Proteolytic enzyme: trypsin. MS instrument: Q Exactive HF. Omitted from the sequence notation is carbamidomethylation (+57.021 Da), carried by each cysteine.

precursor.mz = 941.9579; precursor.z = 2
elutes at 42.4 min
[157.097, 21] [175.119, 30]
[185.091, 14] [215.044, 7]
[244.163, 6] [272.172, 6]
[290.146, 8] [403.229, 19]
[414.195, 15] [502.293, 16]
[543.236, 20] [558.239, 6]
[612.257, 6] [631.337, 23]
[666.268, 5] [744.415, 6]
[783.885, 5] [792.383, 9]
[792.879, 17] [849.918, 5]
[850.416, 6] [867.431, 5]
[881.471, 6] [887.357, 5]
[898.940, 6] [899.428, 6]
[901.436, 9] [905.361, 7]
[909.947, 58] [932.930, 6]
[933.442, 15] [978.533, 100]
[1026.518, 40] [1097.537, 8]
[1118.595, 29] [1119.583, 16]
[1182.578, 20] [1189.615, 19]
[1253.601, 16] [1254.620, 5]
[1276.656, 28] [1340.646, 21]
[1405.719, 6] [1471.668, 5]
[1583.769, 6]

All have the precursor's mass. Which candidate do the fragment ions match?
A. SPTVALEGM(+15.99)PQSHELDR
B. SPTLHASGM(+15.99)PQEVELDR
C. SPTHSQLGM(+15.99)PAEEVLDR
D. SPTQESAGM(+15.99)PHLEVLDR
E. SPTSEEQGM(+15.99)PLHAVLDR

Final answer: D, SPTQESAGM(+15.99)PHLEVLDR. Match counts for b and y ions: 5 for A, 6 for B, 7 for C, 15 for D and 6 for E.

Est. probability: 90%
Fragment assignments:
a2: 157.097
y1: 175.119
b2: 185.091
y2: 290.146
y3: 403.229
b4: 414.195
y4: 502.293
b5: 543.236
b6-H2O: 612.257
y5: 631.337
y6: 744.415
y15++: 849.918
y15++ iso1: 850.416
y7: 881.471
b9-H2O: 887.357
b9: 905.361
prec-CH4SO++: 909.947
prec-H2O++: 932.930
prec-NH3++: 933.442
y8: 978.533
y10-CH4SO: 1118.595
y10: 1182.578
y11: 1253.601
y12-CH4SO: 1276.656
y12: 1340.646